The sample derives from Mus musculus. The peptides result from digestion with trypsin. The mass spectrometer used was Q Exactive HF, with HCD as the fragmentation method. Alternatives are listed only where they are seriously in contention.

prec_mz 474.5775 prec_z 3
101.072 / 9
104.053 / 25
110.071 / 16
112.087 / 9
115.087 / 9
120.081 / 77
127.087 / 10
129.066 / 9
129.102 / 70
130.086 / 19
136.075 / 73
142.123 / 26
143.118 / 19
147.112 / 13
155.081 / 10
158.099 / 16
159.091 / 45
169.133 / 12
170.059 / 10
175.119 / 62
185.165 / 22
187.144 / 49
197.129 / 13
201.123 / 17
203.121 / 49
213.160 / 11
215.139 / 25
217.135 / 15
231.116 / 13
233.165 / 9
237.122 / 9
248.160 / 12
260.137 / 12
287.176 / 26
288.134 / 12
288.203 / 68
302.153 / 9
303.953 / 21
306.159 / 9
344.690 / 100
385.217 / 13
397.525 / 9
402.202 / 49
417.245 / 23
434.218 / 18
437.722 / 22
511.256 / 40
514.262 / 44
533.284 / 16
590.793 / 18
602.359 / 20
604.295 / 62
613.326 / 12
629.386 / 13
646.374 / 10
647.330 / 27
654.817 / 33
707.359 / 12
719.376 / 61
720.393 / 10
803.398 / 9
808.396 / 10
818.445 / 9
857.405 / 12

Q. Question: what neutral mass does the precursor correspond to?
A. Multiplying (m/z − 1.00728) by 3 gives a neutral mass of 1420.711 Da.

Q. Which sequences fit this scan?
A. ITWFAN[Deamidated]DRELR, firm

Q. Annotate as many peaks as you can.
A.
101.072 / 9 unknown
104.053 / 25 unknown
110.071 / 16 unknown
112.087 / 9 imm. R-NH3
115.087 / 9 unknown
120.081 / 77 imm. F
127.087 / 10 unknown
129.066 / 9 unknown
129.102 / 70 unknown
130.086 / 19 unknown
136.075 / 73 unknown
142.123 / 26 unknown
143.118 / 19 unknown
147.112 / 13 unknown
155.081 / 10 unknown
158.099 / 16 unknown
159.091 / 45 imm. W
169.133 / 12 unknown
170.059 / 10 unknown
175.119 / 62 y1
185.165 / 22 unknown
187.144 / 49 a2
197.129 / 13 b2-H2O
201.123 / 17 unknown
203.121 / 49 unknown
213.160 / 11 unknown
215.139 / 25 b2
217.135 / 15 unknown
231.116 / 13 unknown
233.165 / 9 unknown
237.122 / 9 unknown
248.160 / 12 unknown
260.137 / 12 int(TW-CO)
287.176 / 26 y4++
288.134 / 12 int(TW)
288.203 / 68 y2
302.153 / 9 unknown
303.953 / 21 unknown
306.159 / 9 unknown
344.690 / 100 y5++
385.217 / 13 unknown
397.525 / 9 unknown
402.202 / 49 y6++
417.245 / 23 y3
434.218 / 18 unknown
437.722 / 22 y7++
511.256 / 40 y8++
514.262 / 44 int(DREL)
533.284 / 16 unknown
590.793 / 18 unknown
602.359 / 20 unknown
604.295 / 62 y9++
613.326 / 12 unknown
629.386 / 13 unknown
646.374 / 10 unknown
647.330 / 27 unknown
654.817 / 33 y10++
707.359 / 12 unknown
719.376 / 61 unknown
720.393 / 10 unknown
803.398 / 9 y6
808.396 / 10 unknown
818.445 / 9 unknown
857.405 / 12 y7-NH3

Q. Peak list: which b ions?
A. b2.